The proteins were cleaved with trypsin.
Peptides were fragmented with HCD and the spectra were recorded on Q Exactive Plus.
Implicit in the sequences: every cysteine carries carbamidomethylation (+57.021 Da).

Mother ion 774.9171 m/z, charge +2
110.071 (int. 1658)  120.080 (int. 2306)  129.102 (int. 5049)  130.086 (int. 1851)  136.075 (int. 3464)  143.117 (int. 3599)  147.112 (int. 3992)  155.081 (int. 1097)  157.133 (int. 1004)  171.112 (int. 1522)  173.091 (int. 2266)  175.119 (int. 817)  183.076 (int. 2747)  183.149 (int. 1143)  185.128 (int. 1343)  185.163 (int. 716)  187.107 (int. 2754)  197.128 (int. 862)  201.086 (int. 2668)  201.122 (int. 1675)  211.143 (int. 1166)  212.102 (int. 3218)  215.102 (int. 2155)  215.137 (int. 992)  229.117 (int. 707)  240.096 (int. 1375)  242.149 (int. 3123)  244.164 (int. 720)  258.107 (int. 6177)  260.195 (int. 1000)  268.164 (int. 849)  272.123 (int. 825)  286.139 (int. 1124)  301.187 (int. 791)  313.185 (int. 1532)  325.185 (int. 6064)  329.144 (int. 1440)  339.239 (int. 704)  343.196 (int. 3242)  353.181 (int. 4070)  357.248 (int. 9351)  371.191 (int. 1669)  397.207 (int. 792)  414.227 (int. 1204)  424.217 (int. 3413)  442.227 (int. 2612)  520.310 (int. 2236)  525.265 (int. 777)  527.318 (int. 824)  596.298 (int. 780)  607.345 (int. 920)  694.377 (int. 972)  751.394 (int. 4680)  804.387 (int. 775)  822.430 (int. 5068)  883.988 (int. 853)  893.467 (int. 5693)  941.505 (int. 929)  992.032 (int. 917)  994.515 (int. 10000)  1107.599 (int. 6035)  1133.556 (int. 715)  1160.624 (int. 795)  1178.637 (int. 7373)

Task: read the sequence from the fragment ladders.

Precursor m/z 774.9171 at 2+ works out to 1547.820 Da neutral mass.

y ions: C-terminus first, starting mass water plus a proton (19.018):
y1 147.112: +128.094 = K
y2 260.195: +113.083 = L/I
y3 357.248: +97.053 = P
y4 520.310: +163.062 = Y
y5 607.345: +87.035 = S
y6 694.377: +87.032 = S
y7 751.394: +57.017 = G
y8 822.430: +71.036 = A
y9 893.467: +71.037 = A
y10 994.515: +101.048 = T
y11 1107.599: +113.084 = L/I
y12 1178.637: +71.038 = A
What is left from the last y ion to MH+: 370.19 = an open gap

b series, reading in from the N-terminus, initial value a proton (1.007):
b2 201.086: +200.079 = maybe A + E; order not shown
b3 258.107: +57.021 = G
b4 371.191: +113.084 = L/I
b5 442.227: +71.036 = A

These steps get as far as [gap 200.079]GLALTAAGSSYPLK, leaving the gaps open. Mass does not tell L from I, so L stands for either.

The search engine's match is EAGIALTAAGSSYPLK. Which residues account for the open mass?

- EA: calculated 200.080, observed 200.079
Total: 1547.820 Da calculated, 1547.820 Da from the precursor.

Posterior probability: 99%
Ions assigned:
* 129.102 = y1-H2O
* 130.086 = y1-NH3
* 136.075 = Imm-Y
* 143.117 = internal GI-CO
* 147.112 = y1
* 157.133 = internal IA-CO
* 171.112 = internal GI
* 173.091 = a2
* 183.076 = b2-H2O
* 183.149 = internal PL-CO
* 185.128 = internal IA
* 197.128 = internal LT-H2O
* 201.086 = b2
* 211.143 = internal PL
* 215.137 = internal LT
* 240.096 = b3-H2O
* 242.149 = internal AGI
* 258.107 = b3
* 260.195 = y2
* 313.185 = internal AGIA
* 339.239 = y3-H2O
* 343.196 = a4
* 353.181 = b4-H2O
* 357.248 = y3
* 371.191 = b4
* 424.217 = b5-H2O
* 442.227 = b5
* 520.310 = y4
* 607.345 = y5
* 694.377 = y6
* 751.394 = y7
* 822.430 = y8
* 893.467 = y9
* 994.515 = y10
* 1107.599 = y11
* 1160.624 = y12-H2O
* 1178.637 = y12